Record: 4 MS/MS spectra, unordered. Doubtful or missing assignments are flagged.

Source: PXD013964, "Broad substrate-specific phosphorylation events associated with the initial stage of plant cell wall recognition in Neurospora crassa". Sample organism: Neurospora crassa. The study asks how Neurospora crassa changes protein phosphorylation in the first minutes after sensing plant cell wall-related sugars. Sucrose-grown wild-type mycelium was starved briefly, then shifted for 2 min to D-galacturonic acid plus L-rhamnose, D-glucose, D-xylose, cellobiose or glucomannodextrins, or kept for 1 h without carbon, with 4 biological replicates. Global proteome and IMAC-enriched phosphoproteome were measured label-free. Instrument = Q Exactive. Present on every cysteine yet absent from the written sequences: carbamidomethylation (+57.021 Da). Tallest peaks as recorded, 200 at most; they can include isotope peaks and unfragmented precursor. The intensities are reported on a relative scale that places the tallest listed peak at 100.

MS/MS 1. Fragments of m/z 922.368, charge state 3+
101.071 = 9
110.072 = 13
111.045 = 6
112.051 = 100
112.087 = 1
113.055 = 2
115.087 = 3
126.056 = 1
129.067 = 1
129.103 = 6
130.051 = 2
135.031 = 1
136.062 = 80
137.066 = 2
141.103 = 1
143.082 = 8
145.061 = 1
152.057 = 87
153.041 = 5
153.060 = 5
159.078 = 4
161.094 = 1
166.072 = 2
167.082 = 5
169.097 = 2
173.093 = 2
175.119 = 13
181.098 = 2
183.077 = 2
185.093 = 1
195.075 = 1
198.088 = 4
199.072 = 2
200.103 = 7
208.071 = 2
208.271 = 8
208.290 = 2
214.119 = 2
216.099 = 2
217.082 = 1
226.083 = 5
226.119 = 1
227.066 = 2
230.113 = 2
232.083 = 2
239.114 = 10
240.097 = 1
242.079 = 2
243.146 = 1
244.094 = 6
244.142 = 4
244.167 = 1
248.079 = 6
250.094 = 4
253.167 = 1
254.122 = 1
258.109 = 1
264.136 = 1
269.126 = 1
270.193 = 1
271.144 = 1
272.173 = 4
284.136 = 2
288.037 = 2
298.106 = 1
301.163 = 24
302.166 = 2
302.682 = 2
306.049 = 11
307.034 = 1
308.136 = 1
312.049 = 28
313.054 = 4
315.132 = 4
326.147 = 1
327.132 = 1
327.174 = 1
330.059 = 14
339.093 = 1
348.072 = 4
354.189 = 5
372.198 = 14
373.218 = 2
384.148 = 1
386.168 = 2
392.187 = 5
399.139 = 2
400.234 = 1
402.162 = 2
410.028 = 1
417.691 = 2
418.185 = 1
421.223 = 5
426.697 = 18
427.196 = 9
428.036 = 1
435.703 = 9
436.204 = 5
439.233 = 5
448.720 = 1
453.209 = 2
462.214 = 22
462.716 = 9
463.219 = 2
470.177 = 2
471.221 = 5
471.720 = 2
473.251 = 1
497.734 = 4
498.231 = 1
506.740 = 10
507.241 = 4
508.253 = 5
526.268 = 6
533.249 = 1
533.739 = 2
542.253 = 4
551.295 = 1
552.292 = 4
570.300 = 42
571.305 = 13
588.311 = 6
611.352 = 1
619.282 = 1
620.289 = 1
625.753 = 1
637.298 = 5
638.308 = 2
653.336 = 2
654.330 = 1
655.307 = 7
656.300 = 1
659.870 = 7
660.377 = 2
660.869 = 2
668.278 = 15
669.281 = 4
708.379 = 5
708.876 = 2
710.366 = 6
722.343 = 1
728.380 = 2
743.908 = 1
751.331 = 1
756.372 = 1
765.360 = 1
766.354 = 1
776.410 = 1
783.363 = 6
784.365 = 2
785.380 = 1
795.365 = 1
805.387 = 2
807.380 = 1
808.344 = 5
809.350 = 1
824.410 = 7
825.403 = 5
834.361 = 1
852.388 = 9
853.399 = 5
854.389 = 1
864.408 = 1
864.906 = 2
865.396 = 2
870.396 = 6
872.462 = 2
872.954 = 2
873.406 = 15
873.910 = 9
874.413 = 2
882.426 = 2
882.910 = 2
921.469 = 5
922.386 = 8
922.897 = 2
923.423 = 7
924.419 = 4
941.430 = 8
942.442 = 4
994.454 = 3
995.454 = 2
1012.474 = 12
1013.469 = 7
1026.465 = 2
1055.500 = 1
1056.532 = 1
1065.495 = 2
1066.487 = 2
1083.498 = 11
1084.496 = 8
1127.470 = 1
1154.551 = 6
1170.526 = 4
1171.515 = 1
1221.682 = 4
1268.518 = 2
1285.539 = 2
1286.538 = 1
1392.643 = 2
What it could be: unassigned

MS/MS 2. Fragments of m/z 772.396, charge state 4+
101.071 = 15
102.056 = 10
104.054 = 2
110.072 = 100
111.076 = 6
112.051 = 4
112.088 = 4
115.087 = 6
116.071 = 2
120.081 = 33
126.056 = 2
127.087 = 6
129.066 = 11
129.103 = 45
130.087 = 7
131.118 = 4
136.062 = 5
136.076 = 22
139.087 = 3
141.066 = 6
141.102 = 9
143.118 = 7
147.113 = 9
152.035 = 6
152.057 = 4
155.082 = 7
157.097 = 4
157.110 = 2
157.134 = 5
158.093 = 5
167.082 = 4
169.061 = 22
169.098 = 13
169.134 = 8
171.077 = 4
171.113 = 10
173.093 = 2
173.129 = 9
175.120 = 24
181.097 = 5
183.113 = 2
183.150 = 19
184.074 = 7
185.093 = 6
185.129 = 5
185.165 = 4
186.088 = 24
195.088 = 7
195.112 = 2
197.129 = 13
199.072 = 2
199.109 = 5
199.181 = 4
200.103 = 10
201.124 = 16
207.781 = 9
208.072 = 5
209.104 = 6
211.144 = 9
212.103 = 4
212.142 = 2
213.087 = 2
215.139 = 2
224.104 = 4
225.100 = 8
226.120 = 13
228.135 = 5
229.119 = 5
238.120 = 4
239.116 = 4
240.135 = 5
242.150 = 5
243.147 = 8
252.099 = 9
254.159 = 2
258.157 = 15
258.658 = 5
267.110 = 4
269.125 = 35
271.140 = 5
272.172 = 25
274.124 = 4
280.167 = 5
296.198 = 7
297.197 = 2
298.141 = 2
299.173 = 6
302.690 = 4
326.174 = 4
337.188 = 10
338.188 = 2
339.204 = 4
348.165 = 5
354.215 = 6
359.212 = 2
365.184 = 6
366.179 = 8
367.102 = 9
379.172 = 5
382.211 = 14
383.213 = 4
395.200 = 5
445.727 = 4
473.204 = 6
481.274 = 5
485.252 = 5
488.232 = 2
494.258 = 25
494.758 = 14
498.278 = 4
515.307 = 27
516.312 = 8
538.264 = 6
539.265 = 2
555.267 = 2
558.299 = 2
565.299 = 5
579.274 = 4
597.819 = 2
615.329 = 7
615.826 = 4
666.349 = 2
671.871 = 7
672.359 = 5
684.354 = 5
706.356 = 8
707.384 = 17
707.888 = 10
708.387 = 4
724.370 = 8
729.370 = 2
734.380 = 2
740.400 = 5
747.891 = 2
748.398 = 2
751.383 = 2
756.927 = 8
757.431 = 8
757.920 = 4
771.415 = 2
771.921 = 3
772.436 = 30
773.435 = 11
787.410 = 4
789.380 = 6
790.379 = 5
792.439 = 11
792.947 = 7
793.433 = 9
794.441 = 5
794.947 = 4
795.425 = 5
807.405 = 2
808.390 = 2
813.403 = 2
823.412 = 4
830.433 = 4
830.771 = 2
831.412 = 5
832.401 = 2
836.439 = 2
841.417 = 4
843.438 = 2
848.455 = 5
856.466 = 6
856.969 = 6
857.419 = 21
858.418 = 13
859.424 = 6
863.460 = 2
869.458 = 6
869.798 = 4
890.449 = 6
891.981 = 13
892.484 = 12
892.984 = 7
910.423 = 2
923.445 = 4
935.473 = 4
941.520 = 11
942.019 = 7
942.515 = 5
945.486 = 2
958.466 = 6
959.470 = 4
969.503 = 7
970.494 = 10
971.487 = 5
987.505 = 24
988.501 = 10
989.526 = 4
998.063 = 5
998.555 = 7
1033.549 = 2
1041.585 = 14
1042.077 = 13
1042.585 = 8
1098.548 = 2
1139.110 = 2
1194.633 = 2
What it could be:
  GQT[Phospho]LVETGHSIVAQAVALNKPPYDSRPR isolated at M+2 [90%]
  GQTLVET[Phospho]GHSIVAQAVALNKPPYDSRPR isolated at M+2 [5%]
Stretches of unproven order: G1-Q2, L4-G8, P22-D24, S25-R26
Matched peaks, assuming the first:
m/z 110.072: H immonium
m/z 269.125: b_3-H3PO4
m/z 515.307: y_4
m/z 494.258: y_8^2+
m/z 272.172: y_2
m/z 186.088: b_2
m/z 175.120: y_1
m/z 987.505: y_8
m/z 136.076: Y immonium
m/z 169.061: b_2-NH3
m/z 857.419: b_24^3+
m/z 707.384: y_12^2+
m/z 201.124: int. SI
m/z 258.157: y_4^2+
m/z 101.071: Q immonium
m/z 494.758: y_8^2+ isotope
m/z 382.211: b_4-H3PO4
m/z 1041.585: y_19^2+
m/z 891.981: y_16^2+
m/z 1042.077: y_19^2+ isotope
m/z 892.484: y_16^2+ isotope
m/z 792.439: y_14^2+
m/z 941.520: y_17^2+
m/z 102.056: E immonium
m/z 200.103: int. AQ
m/z 171.113: int. VA
m/z 707.888: y_12^2+ isotope
m/z 970.494: y_8-H2O isotope
m/z 988.501: y_8 isotope
m/z 173.129: int. SI-CO
m/z 367.102: b_3
m/z 756.927: y_13^2+
m/z 243.147: int. NK
m/z 516.312: y_4 isotope
m/z 225.100: int. HS
m/z 1042.585: y_19^2+ 2nd isotope
m/z 757.431: y_13^2+ isotope
m/z 969.503: y_8-H2O
m/z 671.871: y_11^2+
m/z 792.947: y_14^2+ isotope
m/z 615.329: y_10^2+
m/z 195.088: int. GH
m/z 143.118: int. VA-CO
m/z 892.984: y_16^2+ 2nd isotope
m/z 942.019: y_17^2+ isotope
m/z 998.555: y_18^2+ isotope
m/z 111.076: H immonium isotope
m/z 473.204: int. PPYD
m/z 299.173: int. VAQ
m/z 890.449: y_7
m/z 856.466: y_15^2+
m/z 856.969: y_15^2+ isotope
m/z 271.140: int. AQA
m/z 942.515: y_17^2+ 2nd isotope
m/z 242.150: int. AVA
m/z 740.400: y_20^3+
m/z 485.252: y_8-H2O^2+
m/z 185.129: int. AL
m/z 395.200: int. GHSI
m/z 481.274: b_5-H3PO4
m/z 971.487: y_8-H2O 2nd isotope
m/z 157.134: int. AL-CO
m/z 229.119: int. VE
m/z 158.093: a_2
m/z 258.658: y_4^2+ isotope
m/z 998.063: y_18^2+
m/z 228.135: int. LN
m/z 445.727: y_7^2+
m/z 757.920: y_13^2+ 2nd isotope
m/z 498.278: y_4-NH3
m/z 615.826: y_10^2+ isotope
m/z 708.387: y_12^2+ 2nd isotope
m/z 112.088: R-NH3 immonium
m/z 383.213: b_4-H3PO4 isotope
m/z 338.188: int. HSI
m/z 254.159: y_2-H2O
m/z 195.112: int. PP
m/z 183.113: int. SI-H2O
m/z 558.299: y_9^2+
m/z 157.110: y_1-H2O

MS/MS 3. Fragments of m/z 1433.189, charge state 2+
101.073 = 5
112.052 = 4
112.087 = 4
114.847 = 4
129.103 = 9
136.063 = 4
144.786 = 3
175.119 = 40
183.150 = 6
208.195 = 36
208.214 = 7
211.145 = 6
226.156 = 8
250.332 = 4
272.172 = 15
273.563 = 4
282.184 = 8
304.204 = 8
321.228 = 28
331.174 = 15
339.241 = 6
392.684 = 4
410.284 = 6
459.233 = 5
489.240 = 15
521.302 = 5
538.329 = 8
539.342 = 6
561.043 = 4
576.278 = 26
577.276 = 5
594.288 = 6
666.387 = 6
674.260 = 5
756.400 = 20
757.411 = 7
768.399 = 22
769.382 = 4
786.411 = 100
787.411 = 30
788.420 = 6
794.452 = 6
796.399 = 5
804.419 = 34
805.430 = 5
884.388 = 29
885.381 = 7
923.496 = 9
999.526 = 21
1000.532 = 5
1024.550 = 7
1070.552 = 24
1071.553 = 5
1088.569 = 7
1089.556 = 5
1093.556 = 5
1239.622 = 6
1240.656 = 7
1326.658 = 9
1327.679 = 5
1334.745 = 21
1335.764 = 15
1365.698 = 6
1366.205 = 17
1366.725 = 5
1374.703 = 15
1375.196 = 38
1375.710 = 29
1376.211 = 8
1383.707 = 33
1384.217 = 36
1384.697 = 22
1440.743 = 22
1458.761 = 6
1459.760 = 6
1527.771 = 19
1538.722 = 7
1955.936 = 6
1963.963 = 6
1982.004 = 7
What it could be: no confident match

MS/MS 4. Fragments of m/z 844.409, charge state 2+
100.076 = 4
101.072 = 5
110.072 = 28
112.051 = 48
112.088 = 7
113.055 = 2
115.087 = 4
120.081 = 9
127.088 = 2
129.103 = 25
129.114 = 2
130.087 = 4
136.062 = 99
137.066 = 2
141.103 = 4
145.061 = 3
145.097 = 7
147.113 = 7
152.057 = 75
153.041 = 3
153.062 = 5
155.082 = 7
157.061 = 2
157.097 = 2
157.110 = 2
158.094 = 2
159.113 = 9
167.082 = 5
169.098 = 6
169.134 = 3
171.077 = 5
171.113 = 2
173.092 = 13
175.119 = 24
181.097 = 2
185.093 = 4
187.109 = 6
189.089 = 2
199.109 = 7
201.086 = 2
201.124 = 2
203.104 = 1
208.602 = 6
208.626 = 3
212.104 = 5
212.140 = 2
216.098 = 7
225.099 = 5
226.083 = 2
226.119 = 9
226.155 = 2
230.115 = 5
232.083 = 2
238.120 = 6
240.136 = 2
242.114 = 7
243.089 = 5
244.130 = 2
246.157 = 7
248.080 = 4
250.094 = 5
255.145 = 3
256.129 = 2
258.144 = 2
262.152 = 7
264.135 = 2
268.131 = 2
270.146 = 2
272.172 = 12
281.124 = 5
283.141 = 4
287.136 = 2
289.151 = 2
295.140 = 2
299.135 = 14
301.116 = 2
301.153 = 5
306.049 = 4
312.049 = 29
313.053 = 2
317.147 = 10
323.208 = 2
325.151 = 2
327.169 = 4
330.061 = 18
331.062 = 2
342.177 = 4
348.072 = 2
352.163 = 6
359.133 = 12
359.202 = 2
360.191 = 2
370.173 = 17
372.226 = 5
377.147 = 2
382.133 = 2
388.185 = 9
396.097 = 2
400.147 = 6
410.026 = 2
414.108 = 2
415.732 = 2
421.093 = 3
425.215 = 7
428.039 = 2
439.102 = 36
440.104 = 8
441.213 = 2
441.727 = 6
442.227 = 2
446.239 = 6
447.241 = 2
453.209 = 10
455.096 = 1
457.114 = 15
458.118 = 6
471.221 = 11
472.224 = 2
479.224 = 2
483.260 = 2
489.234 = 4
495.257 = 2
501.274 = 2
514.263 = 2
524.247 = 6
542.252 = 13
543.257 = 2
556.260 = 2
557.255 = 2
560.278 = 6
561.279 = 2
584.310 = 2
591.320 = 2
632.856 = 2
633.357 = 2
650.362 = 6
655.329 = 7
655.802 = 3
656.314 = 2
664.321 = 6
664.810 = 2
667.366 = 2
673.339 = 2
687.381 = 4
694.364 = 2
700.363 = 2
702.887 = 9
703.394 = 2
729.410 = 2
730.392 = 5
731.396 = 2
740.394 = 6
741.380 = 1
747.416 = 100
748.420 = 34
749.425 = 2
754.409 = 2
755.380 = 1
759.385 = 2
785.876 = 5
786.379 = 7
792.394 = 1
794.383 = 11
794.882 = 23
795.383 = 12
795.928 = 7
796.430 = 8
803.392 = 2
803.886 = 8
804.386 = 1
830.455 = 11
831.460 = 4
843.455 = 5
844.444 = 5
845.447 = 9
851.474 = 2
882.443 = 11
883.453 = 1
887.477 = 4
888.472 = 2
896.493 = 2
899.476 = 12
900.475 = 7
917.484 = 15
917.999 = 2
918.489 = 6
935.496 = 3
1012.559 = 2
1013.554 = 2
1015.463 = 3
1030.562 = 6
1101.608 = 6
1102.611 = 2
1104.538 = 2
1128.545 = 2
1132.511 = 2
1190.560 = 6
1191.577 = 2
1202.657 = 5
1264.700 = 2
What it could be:
  ATSGATAIST[Phospho]PPKYSR [85%]
  ATSGATAIS[Phospho]TPPKYSR [10%]
Stretches of unproven order: A1-T2, S3-G4, S9-T10, P12-K13
Matched peaks, assuming the first:
m/z 747.416: y_6
m/z 748.420: y_6 isotope
m/z 175.119: y_1
m/z 370.173: b_5-H2O
m/z 917.484: y_8-H3PO4
m/z 299.135: b_4-H2O
m/z 542.252: b_7-H2O
m/z 173.092: b_2
m/z 830.455: y_7-H3PO4
m/z 471.221: b_6-H2O
m/z 317.147: b_4
m/z 388.185: b_5
m/z 226.119: int. ATA-H2O
m/z 145.097: a_2
m/z 155.082: b_2-H2O
m/z 242.114: b_3-H2O
m/z 216.098: int. SGA
m/z 262.152: y_2
m/z 112.088: R-NH3 immonium
m/z 425.215: y_3
m/z 918.489: y_8-H3PO4 isotope
m/z 1030.562: y_9-H3PO4
m/z 1101.608: y_10-H3PO4
m/z 650.362: y_5
m/z 212.104: int. GAT-H2O
m/z 230.115: int. GAT
m/z 301.153: int. GATA
m/z 730.392: y_6-NH3
m/z 1202.657: y_11-H3PO4
m/z 831.460: y_7-H3PO4 isotope
m/z 489.234: b_6
m/z 1015.463: y_8
m/z 360.191: a_5
m/z 382.133: int. IST[Phospho]
m/z 729.410: y_6-H2O
m/z 543.257: b_7-H2O isotope
m/z 749.425: y_6 2nd isotope
m/z 244.130: int. ATA
m/z 323.208: int. PPK
m/z 158.094: y_1-NH3
m/z 556.260: y_9-NH3^2+
m/z 157.110: y_1-H2O
m/z 731.396: y_6-NH3 isotope
m/z 1128.545: y_9
m/z 1102.611: y_10-H3PO4 isotope
m/z 472.224: b_6-H2O isotope
m/z 289.151: a_4
m/z 129.114: R immonium